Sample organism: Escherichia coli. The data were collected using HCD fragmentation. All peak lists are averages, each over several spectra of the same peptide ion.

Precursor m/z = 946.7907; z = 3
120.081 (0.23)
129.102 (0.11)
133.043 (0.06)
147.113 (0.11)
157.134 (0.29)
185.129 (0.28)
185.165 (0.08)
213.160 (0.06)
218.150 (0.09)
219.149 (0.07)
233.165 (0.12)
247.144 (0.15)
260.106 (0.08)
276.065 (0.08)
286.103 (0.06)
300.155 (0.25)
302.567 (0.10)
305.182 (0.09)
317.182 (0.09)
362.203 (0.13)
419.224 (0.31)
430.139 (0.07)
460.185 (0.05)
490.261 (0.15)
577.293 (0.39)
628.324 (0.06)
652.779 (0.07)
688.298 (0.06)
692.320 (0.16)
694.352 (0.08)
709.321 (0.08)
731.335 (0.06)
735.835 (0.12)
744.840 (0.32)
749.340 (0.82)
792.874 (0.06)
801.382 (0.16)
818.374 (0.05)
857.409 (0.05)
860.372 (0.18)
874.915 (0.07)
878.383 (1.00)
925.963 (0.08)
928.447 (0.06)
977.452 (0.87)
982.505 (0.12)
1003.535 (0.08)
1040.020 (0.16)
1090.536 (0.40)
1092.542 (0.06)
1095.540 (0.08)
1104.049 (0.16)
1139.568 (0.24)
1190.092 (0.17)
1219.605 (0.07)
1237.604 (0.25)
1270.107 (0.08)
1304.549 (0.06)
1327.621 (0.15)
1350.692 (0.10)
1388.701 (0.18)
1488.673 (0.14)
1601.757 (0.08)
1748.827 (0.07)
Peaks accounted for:
m/z 120.081: immonium F
m/z 129.102: y1-H2O
m/z 133.043: immonium C(cam)
m/z 147.113: y1
m/z 157.134: a2
m/z 185.129: b2
m/z 185.165: int(LV-CO)
m/z 213.160: int(LV)
m/z 218.150: y2
m/z 276.065: int(DC[Carbamidomethyl])
m/z 300.155: b3
m/z 305.182: y3
m/z 362.203: y4
m/z 419.224: y5
m/z 460.185: b4
m/z 490.261: y6
m/z 577.293: y7
m/z 692.320: y8
m/z 731.335: y9-H2O
m/z 735.835: b13-H2O^2
m/z 744.840: b13^2
m/z 749.340: y9
m/z 792.874: b14-NH3^2
m/z 801.382: b14^2
m/z 860.372: y10-H2O
m/z 874.915: b15^2
m/z 878.383: y10
m/z 925.963: y18^2
m/z 977.452: y11
m/z 982.505: y19^2
m/z 1040.020: y20^2
m/z 1090.536: y12
m/z 1095.540: y21-NH3^2
m/z 1104.049: y21^2
m/z 1139.568: y22^2
m/z 1190.092: y23^2
m/z 1219.605: y13-H2O
m/z 1237.604: y13
m/z 1270.107: y24^2
m/z 1327.621: y25^2
m/z 1350.692: y14
m/z 1488.673: b13
m/z 1601.757: b14
m/z 1748.827: b15
Peptide: LADC[Carbamidomethyl]TAQDLNRTELFLVEGDSAGGSAK [99%]
Calculated monoisotopic mass: 2837.3502 Da
Matched intensity: 84%
Bonds covered: 22 of 26
Protein: DNA topoisomerase 4 subunit B (parE, P20083)
Position in protein: 401-427
Taxon: Escherichia coli
Residues whose order the peaks leave open: L1-A2, N10-E13